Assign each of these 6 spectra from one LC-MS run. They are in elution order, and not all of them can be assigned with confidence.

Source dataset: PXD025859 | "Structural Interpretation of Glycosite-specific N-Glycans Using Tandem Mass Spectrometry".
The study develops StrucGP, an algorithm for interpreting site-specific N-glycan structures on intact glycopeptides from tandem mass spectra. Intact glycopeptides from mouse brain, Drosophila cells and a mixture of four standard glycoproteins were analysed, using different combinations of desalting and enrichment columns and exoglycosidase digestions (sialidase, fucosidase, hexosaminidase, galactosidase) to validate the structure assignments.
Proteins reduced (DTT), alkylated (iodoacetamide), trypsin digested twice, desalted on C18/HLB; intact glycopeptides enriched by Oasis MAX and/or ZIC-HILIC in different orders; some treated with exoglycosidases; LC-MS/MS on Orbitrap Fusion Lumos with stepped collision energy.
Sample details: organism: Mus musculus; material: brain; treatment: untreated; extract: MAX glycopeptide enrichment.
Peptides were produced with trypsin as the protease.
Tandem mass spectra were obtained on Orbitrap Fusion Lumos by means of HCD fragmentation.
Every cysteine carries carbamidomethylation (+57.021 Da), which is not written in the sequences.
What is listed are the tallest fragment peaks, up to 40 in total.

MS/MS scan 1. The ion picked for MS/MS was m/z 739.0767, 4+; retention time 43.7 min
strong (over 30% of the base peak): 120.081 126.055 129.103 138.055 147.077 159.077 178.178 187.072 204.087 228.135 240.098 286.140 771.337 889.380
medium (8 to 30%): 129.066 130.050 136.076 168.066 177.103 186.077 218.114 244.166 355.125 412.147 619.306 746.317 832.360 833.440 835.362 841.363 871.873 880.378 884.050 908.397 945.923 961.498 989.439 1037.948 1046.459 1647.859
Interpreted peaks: y1 +Q at 147.08; y2 +A at 218.11; y8 at 771.34; y9 +H at 908.40; y14(2+) at 746.32; y16(2+) +TA at 832.36; y17(2+) +N at 889.38; y18(2+) +L at 945.92; y19(2+) +S at 989.44; y20(2+) +N at 1046.46; b2 +DA at 187.07; b3 +V at 286.14; y1-H2O at 129.07; y1-NH3 at 130.05; y17-H2O(2+) at 880.38; y20-NH3(2+) at 1037.95; a2 at 159.08; int(VQ) at 228.14; imm F at 120.08
Candidates, best first:
1) DAVQQDGFNSLNTAHTTEN[Deamidated]HGTGNHSAQ as its M+1 isotope - 70%
2) DAVQ[Deamidated]QDGFNSLNTAHTTEN[Deamidated]HGTGNHSAQ - 10%
3) DAVQQ[Deamidated]DGFNSLNTAHTTEN[Deamidated]HGTGNHSAQ - 10%
Observed mass: 2952.278 Da (M+1 peak)

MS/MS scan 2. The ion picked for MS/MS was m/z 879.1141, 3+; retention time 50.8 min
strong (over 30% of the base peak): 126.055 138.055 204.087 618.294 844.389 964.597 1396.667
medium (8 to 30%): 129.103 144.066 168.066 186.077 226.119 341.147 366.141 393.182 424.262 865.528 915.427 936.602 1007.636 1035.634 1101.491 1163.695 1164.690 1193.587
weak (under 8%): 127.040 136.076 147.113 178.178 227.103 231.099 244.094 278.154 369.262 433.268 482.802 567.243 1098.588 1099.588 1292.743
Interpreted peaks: y1 +K at 147.11; y2 +M at 278.15; y3 +D at 393.18; y5 +PQ at 618.29; y7 +PE at 844.39; y8 +A at 915.43; y10 +GE at 1101.49; b3 +VLR at 369.26; b8 at 865.53; b8(2+) at 433.27; b9 +V at 964.60; b9(2+) at 482.80; b10 +A at 1035.63; b11 +Q at 1163.70; b12 +Q[Deamidated] at 1292.74; y1-H2O at 129.10; b8-H2O(2+) at 424.26; a9 at 936.60; a10 at 1007.64; int(PQD) at 341.15; int(PEPQD) at 567.24; b11 iso1 at 1164.69
Candidates, best first:
1) VLRPQVTAVAQQ[Deamidated]NQGEAPEPQDMK - 60%
2) VLRPQVTAVAQ[Deamidated]QNQGEAPEPQDMK - 20%
3) VLRPQVTAVAQQNQ[Deamidated]GEAPEPQDMK - 10%
4) VLRPQVTAVAQQN[Deamidated]QGEAPEPQDMK - 10%
These differ only in where the modification sits.
Observed mass: 2634.320 Da

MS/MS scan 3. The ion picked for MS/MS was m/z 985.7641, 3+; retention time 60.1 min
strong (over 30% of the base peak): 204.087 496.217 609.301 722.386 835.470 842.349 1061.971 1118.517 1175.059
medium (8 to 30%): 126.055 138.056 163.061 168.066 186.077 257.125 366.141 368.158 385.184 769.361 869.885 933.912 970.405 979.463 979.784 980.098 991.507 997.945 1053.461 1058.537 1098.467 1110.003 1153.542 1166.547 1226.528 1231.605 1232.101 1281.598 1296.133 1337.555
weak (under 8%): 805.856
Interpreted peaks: no ion series assigned
Candidates, best first: no peptide assigned
Observed mass: 2954.270 Da

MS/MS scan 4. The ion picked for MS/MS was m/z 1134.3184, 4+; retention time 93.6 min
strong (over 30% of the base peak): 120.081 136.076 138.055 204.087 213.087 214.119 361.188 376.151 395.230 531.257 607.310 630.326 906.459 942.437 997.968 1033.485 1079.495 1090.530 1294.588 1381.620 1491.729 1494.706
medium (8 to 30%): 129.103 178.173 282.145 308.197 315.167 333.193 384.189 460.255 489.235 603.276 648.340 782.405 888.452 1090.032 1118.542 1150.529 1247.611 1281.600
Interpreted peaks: y7 at 782.41; y8 +C at 942.44; y9 +H at 1079.50; y10 +A at 1150.53; y12 +GS at 1294.59; y13 +S at 1381.62; y14 +L at 1494.71; y19(2+) at 997.97; y20(2+) +A at 1033.49; y21(2+) +L at 1090.03; b3 +AAA at 214.12; b4 +F at 361.19; b5 +V at 460.26; b7 +TS at 648.34; y1-H2O at 129.10; b7-H2O at 630.33; a4 at 333.19; int(PD) at 213.09; int(SPP) at 282.15; int(PPL) at 308.20; int(INS) at 315.17; int(PDY) at 376.15; int(SPPL) at 395.23; int(PDYI) at 489.24; int(PDYIN) at 603.28; int(PPLSPD) at 607.31; imm F at 120.08; imm Y at 136.08; y21(2+) iso1 at 1090.53
Candidates, best first:
1) AAAFVTSPPLSPDPTTPDYINSLLASGDLQLSGSAHCTFSTAQK - 90%
Modifications: only the fixed ones
Observed mass: 4533.244 Da

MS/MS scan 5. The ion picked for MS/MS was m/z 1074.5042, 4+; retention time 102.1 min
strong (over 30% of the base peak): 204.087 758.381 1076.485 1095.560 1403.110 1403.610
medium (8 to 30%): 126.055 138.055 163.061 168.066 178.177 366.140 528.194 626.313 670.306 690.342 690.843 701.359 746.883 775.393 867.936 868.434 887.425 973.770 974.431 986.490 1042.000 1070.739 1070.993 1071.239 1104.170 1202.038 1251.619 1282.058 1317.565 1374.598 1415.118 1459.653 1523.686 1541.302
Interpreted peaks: y6 at 701.36; y7 +G at 758.38; y8 +E at 887.43; y9 +V at 986.49; y15-H2O(2+) at 775.39; y17-H2O(2+) at 867.94; y17-NH3(2+) at 868.43
Candidates, best first:
1) EMQENDASMQNVVFDYLHATAFQGTPLAQAVEGPSENVR as its M+1 isotope - 10%
2) EMQENDASMQ[Deamidated]NVVFDYLHATAFQGTPLAQAVEGPSENVR - 10%
3) EMQENDASMQNVVFDYLHATAFQ[Deamidated]GTPLAQAVEGPSENVR - 10%
4) EMQEN[Deamidated]DASMQNVVFDYLHATAFQGTPLAQAVEGPSENVR - 5%
Observed mass: 4293.988 Da (M+1 peak)

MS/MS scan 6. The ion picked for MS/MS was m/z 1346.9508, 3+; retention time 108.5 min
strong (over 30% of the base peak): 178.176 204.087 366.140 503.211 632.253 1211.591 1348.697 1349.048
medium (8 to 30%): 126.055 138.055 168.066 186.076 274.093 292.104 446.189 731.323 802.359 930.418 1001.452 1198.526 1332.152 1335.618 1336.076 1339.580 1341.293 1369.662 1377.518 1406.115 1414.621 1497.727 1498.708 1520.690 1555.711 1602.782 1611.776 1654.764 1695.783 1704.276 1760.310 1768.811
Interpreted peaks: y4 at 446.19; y5 +G at 503.21; y6 +E at 632.25; y7 +V at 731.32; y8 +A at 802.36; y9 +Q at 930.42; y10 +A at 1001.45; y12 +PL at 1211.59; y14 +GT at 1369.66; y15 +Q at 1497.73; b25(2+) at 1414.62; b30(2+) at 1654.76; b31(2+) +V at 1704.28; b32(2+) +E at 1768.81; b25-NH3(2+) at 1406.12; b31-NH3(2+) at 1695.78; b32-NH3(2+) at 1760.31
Candidates, best first:
1) EMQENDASMQNVVFDYLHATAFQGTPLAQAVEGPSEN - 90%
Modifications: none
Observed mass: 4037.831 Da